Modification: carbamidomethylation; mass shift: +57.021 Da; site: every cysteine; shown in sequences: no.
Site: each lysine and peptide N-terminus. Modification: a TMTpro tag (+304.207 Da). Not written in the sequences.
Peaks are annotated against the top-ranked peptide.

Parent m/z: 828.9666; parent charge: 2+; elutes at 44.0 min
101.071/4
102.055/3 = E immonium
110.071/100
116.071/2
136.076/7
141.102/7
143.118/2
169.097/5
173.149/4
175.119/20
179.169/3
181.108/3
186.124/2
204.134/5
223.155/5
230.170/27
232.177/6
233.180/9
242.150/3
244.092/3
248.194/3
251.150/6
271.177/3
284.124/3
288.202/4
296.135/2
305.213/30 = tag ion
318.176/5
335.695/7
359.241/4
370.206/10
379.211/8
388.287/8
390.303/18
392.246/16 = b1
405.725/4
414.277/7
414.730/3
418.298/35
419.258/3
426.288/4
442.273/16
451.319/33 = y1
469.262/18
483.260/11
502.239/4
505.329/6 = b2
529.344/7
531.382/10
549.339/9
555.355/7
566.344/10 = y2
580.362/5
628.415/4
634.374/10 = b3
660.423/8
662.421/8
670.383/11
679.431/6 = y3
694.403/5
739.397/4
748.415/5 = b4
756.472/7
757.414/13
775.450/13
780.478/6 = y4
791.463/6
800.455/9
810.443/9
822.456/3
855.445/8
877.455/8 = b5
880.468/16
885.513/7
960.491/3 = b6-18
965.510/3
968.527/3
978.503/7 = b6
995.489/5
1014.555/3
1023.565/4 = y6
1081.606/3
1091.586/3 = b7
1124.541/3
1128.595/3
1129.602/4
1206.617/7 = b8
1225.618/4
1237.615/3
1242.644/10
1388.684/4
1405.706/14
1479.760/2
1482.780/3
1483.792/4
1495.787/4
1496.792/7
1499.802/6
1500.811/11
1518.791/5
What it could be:
1. SLENETLN(deam)K [0.90]
Precursor mass error: -2.5 ppm
Matched intensity: 19%
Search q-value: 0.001
Protein match: Eukaryotic translation initiation factor 4B (EIF4B, P23588)

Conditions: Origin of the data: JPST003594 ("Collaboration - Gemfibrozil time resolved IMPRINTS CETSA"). Sample from Homo sapiens. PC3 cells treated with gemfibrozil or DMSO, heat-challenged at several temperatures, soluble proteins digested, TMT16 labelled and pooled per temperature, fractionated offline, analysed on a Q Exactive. Experimental condition: strain: PC3; fraction: 5. Proteolysis was carried out with trypsin. Which instrument and fragmentation? Q Exactive and HCD.